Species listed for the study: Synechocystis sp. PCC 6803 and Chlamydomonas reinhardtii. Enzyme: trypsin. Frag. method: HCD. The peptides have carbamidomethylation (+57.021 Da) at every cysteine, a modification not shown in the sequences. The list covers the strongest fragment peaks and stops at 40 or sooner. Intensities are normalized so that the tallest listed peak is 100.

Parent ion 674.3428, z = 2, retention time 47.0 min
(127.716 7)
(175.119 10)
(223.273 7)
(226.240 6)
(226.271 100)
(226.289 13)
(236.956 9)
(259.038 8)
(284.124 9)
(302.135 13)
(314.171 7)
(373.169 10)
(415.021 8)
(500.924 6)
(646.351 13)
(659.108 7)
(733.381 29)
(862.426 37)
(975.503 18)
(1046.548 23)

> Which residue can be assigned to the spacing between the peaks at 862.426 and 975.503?
The residue matching the gap of 113.077 is leucine or isoleucine (L/I), residue mass 113.084.

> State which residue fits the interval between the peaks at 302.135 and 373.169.
They sit 71.034 apart, and that matches alanine (A) (residue mass 71.037).

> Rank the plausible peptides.
ATEALESSGVEVR
Assignment confidence: very strong, 99%

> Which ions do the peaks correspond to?
- 175.119: y1
- 284.124: b3-H2O
- 302.135: b3
- 314.171: int. EAL
- 373.169: b4
- 646.351: y6
- 733.381: y7
- 862.426: y8
- 975.503: y9
- 1046.548: y10

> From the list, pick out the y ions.
y1, y6, y7, y8, y9 and y10.

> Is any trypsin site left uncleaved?
Missed sites: 0.

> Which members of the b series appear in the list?
b3 and b4.